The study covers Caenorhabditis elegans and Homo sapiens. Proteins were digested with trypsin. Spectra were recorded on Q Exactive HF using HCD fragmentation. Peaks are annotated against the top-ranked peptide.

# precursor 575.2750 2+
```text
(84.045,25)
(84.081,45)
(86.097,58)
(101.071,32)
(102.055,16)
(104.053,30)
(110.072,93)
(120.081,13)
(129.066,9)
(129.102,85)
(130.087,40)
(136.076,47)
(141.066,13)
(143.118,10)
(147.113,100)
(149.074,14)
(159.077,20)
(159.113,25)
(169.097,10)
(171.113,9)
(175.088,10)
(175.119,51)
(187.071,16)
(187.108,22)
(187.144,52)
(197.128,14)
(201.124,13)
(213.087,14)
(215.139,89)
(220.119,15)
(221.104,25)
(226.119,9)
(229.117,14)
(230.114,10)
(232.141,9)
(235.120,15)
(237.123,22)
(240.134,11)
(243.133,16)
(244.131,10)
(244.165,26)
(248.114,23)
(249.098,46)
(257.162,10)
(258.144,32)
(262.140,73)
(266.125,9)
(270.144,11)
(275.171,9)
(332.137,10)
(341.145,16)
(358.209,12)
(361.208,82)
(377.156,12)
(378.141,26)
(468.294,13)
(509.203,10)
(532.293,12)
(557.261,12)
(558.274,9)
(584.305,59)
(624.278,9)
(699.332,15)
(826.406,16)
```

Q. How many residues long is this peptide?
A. Peptide length = 10 residues.

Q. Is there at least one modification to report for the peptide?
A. No reportable modification.

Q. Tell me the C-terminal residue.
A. Lysine [K].

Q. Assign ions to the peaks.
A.
* 147.113 = y1 +K
* 244.165 = y2 +P
* 358.209 = y3 +N
* 584.305 = y5 +PE
* 699.332 = y6 +D
* 187.108 = b2 +VS
* 129.102 = y1-H2O
* 130.087 = y1-NH3
* 169.097 = b2-H2O
* 270.144 = b3-H2O
* 159.113 = a2
* 341.145 = int. PEN
* 84.045 = imm E-H2O
* 84.081 = imm K-NH3
* 102.055 = imm E
* 136.076 = imm Y

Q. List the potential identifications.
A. VSTYDPENPK
Estimated confidence: 0.99

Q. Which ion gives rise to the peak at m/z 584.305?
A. That peak, m/z 584.305, is y5: the last 5 residues (PENPK), charge 1+.

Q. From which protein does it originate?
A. NADH:flavin oxidoreductase/NADH oxidase N-terminal domain-containing protein (CELE_F17A9.4, O16214, Caenorhabditis elegans), residues 42 to 51.

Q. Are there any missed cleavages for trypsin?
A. None were missed.

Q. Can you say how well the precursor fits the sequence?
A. +0.4 ppm, based on a calculated m/z of 575.2748.